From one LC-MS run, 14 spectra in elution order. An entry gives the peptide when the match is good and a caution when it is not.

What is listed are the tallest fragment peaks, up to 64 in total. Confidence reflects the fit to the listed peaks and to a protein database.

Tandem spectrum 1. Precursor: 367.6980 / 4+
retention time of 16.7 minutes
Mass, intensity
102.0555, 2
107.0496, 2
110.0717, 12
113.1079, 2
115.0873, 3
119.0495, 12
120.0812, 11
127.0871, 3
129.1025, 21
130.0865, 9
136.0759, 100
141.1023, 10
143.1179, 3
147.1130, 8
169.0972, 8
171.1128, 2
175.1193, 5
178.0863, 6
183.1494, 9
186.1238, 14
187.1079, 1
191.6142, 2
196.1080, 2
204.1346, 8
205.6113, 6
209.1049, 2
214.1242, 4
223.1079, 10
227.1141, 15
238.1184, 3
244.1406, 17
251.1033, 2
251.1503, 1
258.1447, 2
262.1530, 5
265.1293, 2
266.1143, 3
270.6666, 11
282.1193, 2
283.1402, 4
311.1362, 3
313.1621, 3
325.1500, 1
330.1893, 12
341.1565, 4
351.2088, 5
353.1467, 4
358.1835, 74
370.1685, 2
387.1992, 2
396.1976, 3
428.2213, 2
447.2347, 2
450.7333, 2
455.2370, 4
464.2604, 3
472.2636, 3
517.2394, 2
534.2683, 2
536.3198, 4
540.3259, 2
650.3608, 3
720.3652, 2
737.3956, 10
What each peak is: 147.1130 (y1), 204.1346 (y2), 536.3198 (y4), 650.3608 (y5), 737.3956 (y6), 450.7333 (y7++), 244.1406 (b2), 358.1835 (b3), 455.2370 (b4), 129.1025 (y1-H2O), 130.0865 (y1-NH3), 186.1238 (y2-H2O), 187.1079 (y2-NH3), 720.3652 (y6-NH3), 227.1141 (b2-NH3), 341.1565 (b3-NH3), 330.1893 (a3), 223.1079 (int(YS-CO)), 251.1033 (int(YS)), 387.1992 (int(SNK(cam))), 447.2347 (int(NK(cam)F)), 534.2683 (int(SNK(cam)F)), 120.0812 (immonium F), 136.0759 (immonium Y)
Possible identities:
1. SRNPIYSNK(cam)FGK, probability 0.75

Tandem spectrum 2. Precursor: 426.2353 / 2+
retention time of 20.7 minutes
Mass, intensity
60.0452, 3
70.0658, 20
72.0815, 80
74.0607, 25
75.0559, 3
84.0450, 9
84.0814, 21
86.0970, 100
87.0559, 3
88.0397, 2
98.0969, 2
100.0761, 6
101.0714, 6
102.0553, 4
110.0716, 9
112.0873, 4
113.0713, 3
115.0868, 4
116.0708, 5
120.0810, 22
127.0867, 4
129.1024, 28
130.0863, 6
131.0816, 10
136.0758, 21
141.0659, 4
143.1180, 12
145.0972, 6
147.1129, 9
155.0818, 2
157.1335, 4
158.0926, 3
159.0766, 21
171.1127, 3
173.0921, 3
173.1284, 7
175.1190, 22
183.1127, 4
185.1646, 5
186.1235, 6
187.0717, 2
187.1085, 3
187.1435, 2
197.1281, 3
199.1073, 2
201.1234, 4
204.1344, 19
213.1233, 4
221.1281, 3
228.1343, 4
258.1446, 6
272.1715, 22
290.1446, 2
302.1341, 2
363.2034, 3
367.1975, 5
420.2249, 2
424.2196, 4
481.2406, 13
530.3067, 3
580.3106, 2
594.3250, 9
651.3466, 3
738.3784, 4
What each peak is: 175.1190 (y1), 580.3106 (y4), 651.3466 (y5), 738.3784 (y6), 201.1234 (b2), 158.0926 (y1-NH3), 420.2249 (y3-NH3), 183.1127 (b2-H2O), 173.1284 (a2), 302.1341 (int(SAE(me))), 60.0452 (immonium S), 72.0815 (immonium V), 86.0970 (immonium L/I), 112.0873 (immonium R-NH3), 136.0758 (immonium Y)
Possible identities:
1. LSAE(me)YVR, probability 0.65

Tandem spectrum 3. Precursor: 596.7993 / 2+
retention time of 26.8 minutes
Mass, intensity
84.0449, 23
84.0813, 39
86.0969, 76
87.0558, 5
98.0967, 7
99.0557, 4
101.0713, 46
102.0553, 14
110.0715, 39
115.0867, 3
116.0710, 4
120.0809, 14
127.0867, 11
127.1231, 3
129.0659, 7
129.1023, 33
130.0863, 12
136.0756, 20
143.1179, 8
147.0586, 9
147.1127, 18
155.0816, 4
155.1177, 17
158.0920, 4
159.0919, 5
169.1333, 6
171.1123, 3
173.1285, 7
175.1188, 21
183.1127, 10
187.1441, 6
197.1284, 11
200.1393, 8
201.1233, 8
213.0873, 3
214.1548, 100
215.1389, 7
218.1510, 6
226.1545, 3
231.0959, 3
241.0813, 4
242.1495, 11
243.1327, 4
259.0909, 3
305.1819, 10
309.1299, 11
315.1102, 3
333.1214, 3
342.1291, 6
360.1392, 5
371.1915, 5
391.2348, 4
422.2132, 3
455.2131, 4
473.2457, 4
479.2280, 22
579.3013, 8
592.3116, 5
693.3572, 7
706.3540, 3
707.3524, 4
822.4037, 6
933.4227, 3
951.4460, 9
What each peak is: no ion series assigned
Possible identities: no confident match

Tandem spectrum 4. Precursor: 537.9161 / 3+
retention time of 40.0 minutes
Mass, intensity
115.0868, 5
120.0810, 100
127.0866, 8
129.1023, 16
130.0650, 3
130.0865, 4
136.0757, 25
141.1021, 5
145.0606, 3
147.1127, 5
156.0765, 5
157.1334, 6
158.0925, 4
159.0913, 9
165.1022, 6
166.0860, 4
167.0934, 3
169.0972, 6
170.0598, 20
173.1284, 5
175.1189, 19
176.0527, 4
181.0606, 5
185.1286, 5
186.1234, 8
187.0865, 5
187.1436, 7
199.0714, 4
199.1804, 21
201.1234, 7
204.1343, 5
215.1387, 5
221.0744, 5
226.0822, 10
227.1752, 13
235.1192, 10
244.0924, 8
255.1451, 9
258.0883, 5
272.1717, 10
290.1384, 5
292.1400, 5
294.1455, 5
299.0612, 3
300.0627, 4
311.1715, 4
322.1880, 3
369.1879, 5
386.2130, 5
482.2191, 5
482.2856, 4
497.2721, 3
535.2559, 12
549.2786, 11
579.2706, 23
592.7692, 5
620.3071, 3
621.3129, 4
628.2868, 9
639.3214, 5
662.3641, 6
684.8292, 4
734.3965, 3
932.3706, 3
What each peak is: 175.1189 (y1), 272.1717 (y2), 386.2130 (y3), 549.2786 (y4), 662.3641 (y5), 535.2559 (y10++), 592.7692 (y11++), 628.2868 (y12++), 684.8292 (y13++), 244.0924 (b2), 158.0925 (y1-NH3), 255.1451 (y2-NH3), 369.1879 (y3-NH3), 226.0822 (b2-H2O), 932.3706 (b10-H2O), 136.0757 (immonium Y)
Possible identities:
1. ENIADAAGADLYNPR + a sodium ion in place of a proton (+21.982 Da) (site open), probability 0.90

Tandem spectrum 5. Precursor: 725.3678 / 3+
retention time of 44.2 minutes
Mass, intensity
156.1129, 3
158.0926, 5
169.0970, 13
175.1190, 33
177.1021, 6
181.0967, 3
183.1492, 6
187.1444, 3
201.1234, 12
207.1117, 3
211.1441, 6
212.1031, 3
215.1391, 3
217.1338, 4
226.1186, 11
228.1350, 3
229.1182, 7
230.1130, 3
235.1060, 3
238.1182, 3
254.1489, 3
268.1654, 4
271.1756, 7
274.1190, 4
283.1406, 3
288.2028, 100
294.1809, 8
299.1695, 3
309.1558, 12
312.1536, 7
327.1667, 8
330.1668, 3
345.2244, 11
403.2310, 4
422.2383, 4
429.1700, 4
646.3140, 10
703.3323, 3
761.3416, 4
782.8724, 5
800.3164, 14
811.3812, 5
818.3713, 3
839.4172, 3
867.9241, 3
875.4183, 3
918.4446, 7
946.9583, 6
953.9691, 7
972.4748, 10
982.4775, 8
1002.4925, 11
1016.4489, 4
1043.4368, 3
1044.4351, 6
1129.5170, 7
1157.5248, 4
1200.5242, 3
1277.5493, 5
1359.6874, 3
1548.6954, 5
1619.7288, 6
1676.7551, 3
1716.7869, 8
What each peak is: 175.1190 (y1), 288.2028 (y2), 403.2310 (y3), 646.3140 (y5), 761.3416 (y6), 782.8724 (y13++), 839.4172 (y14++), 918.4446 (y16++), 953.9691 (y17++), 1002.4925 (y18++), 268.1654 (b2), 158.0926 (y1-NH3), 271.1756 (y2-NH3), 1200.5242 (y10-NH3), 169.0970 (int(PA)), 187.1444 (int(TI-CO)), 201.1234 (int(DL-CO)), 207.1117 (int(AY-CO)), 212.1031 (int(AGT-H2O)), 215.1391 (int(TI)), 226.1186 (int(PAG)), 229.1182 (int(DL)), 230.1130 (int(AGT)), 235.1060 (int(AY)), 299.1695 (int(LAN)), 327.1667 (int(PAGT))
Possible identities:
1. (cam)-LPAGTIAYLANRDDNEDLR, probability 0.25
2. LPAGTIAYLANRD(cam)DNEDLR, probability 0.20
3. LPAGTIAYLANRDD(cam)NEDLR, probability 0.05
The peaks do not settle the modification site.

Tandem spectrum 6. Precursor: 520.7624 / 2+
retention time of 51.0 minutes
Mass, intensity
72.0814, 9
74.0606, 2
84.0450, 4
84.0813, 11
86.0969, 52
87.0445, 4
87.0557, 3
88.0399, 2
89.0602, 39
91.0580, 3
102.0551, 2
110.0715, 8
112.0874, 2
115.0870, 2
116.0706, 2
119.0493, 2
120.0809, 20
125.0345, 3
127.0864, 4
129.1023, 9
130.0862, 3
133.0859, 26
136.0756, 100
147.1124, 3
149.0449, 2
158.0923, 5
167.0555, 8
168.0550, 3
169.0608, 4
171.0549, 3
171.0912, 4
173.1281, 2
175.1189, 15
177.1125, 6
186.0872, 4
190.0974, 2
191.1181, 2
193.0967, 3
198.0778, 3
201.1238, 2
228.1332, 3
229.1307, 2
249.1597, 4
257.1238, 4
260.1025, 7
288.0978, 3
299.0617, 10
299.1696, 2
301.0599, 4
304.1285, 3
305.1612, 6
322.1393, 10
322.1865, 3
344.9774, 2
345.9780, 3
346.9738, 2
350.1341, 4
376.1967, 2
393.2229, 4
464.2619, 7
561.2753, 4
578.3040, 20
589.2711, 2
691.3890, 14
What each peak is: 175.1189 (y1), 322.1865 (y2), 393.2229 (y3), 464.2619 (y4), 578.3040 (y5), 691.3890 (y6), 350.1341 (b3), 158.0923 (y1-NH3), 305.1612 (y2-NH3), 376.1967 (y3-NH3), 561.2753 (y5-NH3), 169.0608 (b2-H2O), 102.0551 (a1), 322.1393 (a3), 186.0872 (int(NA)), 228.1332 (int(IN)), 257.1238 (int(NAA)), 299.1696 (int(INA)), 74.0606 (immonium T), 86.0969 (immonium L/I), 87.0557 (immonium N), 112.0874 (immonium R-NH3), 120.0809 (immonium F), 136.0756 (immonium Y)
Possible identities:
1. (fo)-TGYINAAFR, probability 0.90
Mods: formylation on the N-terminus | Monoisotopic mass: 1039.5087 Da | Share of listed intensity explained: 58%

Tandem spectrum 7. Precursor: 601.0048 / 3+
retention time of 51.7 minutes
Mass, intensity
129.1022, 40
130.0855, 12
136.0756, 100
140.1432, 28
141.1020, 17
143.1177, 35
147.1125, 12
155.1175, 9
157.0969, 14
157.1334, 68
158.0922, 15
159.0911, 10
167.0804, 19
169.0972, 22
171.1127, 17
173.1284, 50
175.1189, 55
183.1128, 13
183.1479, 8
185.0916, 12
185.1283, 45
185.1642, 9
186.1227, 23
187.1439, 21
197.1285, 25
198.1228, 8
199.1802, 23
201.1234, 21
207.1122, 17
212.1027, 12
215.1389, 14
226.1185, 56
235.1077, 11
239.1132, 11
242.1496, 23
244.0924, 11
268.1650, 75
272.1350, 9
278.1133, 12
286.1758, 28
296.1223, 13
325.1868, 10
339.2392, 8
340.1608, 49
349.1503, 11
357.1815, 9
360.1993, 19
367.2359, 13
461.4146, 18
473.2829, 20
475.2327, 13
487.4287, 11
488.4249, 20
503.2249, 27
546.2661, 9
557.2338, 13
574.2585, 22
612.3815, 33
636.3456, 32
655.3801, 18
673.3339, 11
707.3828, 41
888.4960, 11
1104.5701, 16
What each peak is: 175.1189 (y1), 360.1993 (y3), 473.2829 (y4), 636.3456 (y5), 707.3828 (y6), 244.0924 (b3), 655.3801 (b6), 158.0922 (y1-NH3), 272.1350 (y2-NH3), 226.1185 (int(PAG)), 268.1650 (int(TIA-H2O)), 286.1758 (int(TIA)), 136.0756 (immonium Y)
Possible identities:
1. GDAIK(cam)LPAGTIAYLANR, probability 0.70

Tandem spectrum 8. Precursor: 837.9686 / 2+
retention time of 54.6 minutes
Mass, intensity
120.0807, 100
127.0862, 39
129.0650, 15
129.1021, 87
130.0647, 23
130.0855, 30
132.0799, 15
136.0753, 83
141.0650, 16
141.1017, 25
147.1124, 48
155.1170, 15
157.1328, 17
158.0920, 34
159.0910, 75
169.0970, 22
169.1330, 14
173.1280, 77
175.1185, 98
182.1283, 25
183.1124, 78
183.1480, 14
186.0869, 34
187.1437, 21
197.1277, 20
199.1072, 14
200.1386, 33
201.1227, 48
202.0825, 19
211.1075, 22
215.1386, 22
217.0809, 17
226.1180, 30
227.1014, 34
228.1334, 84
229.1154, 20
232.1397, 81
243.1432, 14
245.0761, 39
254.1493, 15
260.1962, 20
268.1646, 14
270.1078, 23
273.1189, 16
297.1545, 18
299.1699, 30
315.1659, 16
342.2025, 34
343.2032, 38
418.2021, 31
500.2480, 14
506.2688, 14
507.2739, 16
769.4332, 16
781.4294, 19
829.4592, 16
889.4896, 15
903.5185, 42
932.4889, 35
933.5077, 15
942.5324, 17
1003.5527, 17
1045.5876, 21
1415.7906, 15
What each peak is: 175.1185 (y1), 232.1397 (y2), 418.2021 (y4), 781.4294 (y14++), 228.1334 (b2), 299.1699 (b3), 500.2480 (b5), 889.4896 (b8), 158.0920 (y1-NH3), 769.4332 (y7-NH3), 932.4889 (y8-NH3), 1045.5876 (y9-NH3), 211.1075 (b2-NH3), 200.1386 (a2), 829.4592 (precursor-NH3++), 273.1189 (int(ANS)), 297.1545 (int(NSL-H2O)), 315.1659 (int(NSL)), 136.0753 (immonium Y)
Possible identities:
1. INANSLLYVIRGEGR, probability 0.99
Mods: none | Monoisotopic mass: 1673.9213 Da | Share of listed intensity explained: 34% | Specificity: one end was not made by the enzyme

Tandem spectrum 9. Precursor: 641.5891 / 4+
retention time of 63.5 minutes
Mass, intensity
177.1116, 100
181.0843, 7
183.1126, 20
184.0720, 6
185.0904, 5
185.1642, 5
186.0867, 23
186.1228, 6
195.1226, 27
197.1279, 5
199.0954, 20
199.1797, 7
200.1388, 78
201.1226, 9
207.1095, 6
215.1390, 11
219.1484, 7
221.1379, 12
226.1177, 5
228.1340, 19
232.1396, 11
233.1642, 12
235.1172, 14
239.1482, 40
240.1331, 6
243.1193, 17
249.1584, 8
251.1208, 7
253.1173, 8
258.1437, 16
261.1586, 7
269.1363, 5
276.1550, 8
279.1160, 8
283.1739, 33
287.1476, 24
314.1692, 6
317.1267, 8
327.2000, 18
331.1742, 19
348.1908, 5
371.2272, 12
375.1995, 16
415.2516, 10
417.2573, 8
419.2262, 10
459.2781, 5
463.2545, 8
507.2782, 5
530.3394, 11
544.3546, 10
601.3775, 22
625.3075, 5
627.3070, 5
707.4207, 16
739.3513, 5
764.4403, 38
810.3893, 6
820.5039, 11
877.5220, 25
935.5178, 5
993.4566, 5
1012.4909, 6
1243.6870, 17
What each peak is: 232.1396 (y2), 417.2573 (y3), 530.3394 (y4), 601.3775 (y5), 764.4403 (y6), 877.5220 (y7), 186.0867 (b2), 317.1267 (b3)
Possible identities:
1. NAMFVPHYNLNANSIIYALK(cam)GR, probability 0.20
2. NAMFVPHYNLNANSILYALK(cam)GR, probability 0.20
The sequence fits with Ile and with Leu.

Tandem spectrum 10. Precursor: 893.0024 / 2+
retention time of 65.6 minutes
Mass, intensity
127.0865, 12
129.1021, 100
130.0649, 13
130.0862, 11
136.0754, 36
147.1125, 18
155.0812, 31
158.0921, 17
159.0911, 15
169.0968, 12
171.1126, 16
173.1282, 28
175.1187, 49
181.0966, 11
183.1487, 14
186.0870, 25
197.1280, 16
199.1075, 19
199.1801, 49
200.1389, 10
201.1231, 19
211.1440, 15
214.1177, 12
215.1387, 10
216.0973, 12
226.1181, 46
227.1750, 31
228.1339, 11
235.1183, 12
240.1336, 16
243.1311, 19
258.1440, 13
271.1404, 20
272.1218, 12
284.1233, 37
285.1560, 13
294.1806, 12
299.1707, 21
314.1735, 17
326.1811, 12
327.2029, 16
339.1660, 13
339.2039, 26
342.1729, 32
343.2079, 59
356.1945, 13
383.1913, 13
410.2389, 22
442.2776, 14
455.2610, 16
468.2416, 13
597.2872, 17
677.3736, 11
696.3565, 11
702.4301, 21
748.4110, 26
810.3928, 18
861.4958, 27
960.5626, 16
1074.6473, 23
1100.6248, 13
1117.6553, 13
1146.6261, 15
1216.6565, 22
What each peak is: 147.1125 (y1), 294.1806 (y2), 1216.6565 (y10), 171.1126 (b2), 455.2610 (b5), 129.1021 (y1-H2O), 130.0862 (y1-NH3)
Possible identities:
1. IGVNAIPQIEEVNIFK via the M+1 peak, probability 0.70

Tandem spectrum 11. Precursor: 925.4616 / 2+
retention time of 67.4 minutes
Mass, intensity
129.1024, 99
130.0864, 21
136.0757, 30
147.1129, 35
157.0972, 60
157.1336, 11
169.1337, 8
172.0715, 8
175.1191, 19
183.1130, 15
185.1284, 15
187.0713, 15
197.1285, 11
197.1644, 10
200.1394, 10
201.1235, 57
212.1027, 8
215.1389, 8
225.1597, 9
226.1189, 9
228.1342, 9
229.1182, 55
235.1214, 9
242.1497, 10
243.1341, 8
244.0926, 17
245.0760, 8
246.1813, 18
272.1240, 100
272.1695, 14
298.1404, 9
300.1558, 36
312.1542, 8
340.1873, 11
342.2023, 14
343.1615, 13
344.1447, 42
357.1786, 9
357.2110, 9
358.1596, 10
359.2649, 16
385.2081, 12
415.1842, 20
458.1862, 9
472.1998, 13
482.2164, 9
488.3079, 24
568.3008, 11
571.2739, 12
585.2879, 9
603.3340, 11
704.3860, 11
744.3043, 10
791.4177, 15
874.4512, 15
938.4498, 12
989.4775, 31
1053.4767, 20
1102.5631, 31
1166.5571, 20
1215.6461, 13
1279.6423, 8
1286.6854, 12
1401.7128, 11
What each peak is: no ion series assigned
Possible identities: unassigned

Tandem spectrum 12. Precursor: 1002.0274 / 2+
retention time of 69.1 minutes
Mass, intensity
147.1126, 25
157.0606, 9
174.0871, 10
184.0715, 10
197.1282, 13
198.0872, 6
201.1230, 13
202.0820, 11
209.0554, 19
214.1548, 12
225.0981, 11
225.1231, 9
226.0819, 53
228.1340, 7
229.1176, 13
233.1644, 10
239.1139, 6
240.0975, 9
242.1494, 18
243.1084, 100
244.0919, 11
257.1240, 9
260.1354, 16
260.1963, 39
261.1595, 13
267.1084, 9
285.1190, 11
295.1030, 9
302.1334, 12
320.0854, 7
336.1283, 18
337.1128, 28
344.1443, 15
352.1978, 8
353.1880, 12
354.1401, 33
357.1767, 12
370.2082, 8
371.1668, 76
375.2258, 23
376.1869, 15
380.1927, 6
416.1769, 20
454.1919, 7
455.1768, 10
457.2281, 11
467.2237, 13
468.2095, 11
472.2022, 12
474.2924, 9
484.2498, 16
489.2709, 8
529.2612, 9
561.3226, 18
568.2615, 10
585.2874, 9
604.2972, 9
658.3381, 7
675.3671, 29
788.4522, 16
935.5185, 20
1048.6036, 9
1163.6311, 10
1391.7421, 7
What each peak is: no ion series assigned
Possible identities: not identified

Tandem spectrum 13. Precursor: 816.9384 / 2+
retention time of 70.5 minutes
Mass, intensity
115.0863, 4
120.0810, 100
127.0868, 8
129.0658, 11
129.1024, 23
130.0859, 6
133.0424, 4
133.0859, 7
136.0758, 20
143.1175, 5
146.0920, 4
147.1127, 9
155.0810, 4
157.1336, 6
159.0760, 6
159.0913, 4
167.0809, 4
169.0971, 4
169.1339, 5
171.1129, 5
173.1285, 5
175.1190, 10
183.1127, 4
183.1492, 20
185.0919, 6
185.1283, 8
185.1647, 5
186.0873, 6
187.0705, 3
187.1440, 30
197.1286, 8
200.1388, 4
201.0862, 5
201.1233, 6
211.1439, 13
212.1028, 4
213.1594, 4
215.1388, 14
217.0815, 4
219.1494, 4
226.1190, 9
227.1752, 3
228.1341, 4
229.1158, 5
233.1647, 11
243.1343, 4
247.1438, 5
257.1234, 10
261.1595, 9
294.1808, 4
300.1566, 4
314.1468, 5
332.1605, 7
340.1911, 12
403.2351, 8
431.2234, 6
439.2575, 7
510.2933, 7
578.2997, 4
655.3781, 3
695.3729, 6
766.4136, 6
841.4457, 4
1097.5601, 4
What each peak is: 129.0658 (b2), 257.1234 (b3), 695.3729 (b7), 766.4136 (b8), 1097.5601 (b11), 159.0760 (y2-H2O), 578.2997 (b6-H2O), 300.1566 (int(EVA)), 332.1605 (int(PSF)), 439.2575 (int(PIEV)), 510.2933 (int(PIEVA)), 120.0810 (immonium F)
Possible identities:
1. AGQPIEVAPSFVFLAS, probability 0.35

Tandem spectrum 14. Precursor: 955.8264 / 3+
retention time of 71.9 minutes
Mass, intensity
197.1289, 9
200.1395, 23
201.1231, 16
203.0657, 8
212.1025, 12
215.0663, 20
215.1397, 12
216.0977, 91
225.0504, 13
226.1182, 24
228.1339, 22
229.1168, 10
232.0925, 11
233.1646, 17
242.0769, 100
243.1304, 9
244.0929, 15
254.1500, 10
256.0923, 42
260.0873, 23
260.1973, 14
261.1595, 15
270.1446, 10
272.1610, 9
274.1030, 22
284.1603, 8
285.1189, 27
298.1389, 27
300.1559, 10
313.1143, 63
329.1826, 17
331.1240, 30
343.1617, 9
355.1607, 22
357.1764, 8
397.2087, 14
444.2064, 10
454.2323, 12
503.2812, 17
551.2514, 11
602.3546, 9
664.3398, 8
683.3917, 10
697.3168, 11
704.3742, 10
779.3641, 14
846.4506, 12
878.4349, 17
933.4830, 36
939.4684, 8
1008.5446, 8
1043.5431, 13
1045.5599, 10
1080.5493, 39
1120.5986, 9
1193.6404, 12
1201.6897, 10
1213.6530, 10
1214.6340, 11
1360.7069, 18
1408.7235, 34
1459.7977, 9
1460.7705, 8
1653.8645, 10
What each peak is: 260.1973 (y2), 503.2812 (y4), 602.3546 (y5), 1043.5431 (y9), 1213.6530 (y11), 1360.7069 (y12), 1459.7977 (y13), 1653.8645 (y15), 260.0873 (b2), 331.1240 (b3), 444.2064 (b4), 939.4684 (y8-NH3), 242.0769 (b2-H2O), 313.1143 (b3-H2O), 232.0925 (a2), 254.1500 (int(SAI-H2O)), 270.1446 (int(ATP)), 272.1610 (int(SAI)), 298.1389 (int(PAE)), 300.1559 (int(AEV)), 343.1617 (int(EVN)), 355.1607 (int(PQE)), 357.1764 (int(QEV)), 397.2087 (int(PAEV)), 454.2323 (int(PQEV)), 697.3168 (int(PQEVNE))
Possible identities:
1. (cam)-DSAISATPAEVLGHVFGLSPQEVNELK, probability 0.35

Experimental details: The digest was prepared with trypsin. Fragmentation by HCD.